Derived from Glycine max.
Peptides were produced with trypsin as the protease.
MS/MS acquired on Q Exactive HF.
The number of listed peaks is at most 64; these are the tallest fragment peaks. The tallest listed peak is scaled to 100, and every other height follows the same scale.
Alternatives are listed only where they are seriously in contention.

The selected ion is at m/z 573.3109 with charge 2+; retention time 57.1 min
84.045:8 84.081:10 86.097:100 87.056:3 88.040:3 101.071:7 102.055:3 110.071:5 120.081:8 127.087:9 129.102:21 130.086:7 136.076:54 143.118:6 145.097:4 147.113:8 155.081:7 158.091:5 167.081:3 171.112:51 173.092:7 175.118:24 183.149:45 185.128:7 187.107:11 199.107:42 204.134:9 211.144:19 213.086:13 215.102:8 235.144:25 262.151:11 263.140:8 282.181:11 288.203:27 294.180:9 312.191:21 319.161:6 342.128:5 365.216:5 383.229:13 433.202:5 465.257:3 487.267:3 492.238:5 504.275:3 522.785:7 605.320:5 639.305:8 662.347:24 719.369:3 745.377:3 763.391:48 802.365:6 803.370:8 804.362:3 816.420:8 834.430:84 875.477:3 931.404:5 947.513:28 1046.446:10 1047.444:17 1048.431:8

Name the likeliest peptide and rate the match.
  TPIATGTSEIR (0.99)

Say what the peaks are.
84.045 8 immonium E-18
84.081 10 n/a
86.097 100 immonium L/I
87.056 3 n/a
88.040 3 n/a
101.071 7 n/a
102.055 3 immonium E
110.071 5 n/a
120.081 8 n/a
127.087 9 n/a
129.102 21 n/a
130.086 7 n/a
136.076 54 n/a
143.118 6 n/a
145.097 4 int. AT-28
147.113 8 n/a
155.081 7 int. AT-18
158.091 5 y1-17
167.081 3 n/a
171.112 51 a2
173.092 7 int. AT
175.118 24 y1
183.149 45 int. PI-28
185.128 7 int. IA
187.107 11 n/a
199.107 42 b2
204.134 9 n/a
211.144 19 int. PI
213.086 13 n/a
215.102 8 n/a
235.144 25 n/a
262.151 11 n/a
263.140 8 n/a
282.181 11 int. PIA
288.203 27 y2
294.180 9 b3-18
312.191 21 b3
319.161 6 n/a
342.128 5 n/a
365.216 5 b4-18
383.229 13 b4
433.202 5 n/a
465.257 3 y9-18^2
487.267 3 n/a
492.238 5 n/a
504.275 3 y4
522.785 7 y10^2
605.320 5 y5
639.305 8 n/a
662.347 24 y6
719.369 3 n/a
745.377 3 y7-18
763.391 48 y7
802.365 6 n/a
803.370 8 n/a
804.362 3 n/a
816.420 8 y8-18
834.430 84 y8
875.477 3 n/a
931.404 5 n/a
947.513 28 y9
1046.446 10 n/a
1047.444 17 n/a
1048.431 8 n/a

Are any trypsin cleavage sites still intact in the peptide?
No missed sites.

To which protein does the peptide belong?
Glycosyltransferase (LOC100804361, I1NFW9), residues 250 to 260.

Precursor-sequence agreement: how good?
The theoretical m/z is 573.3117, which gives an error of -1.4 ppm.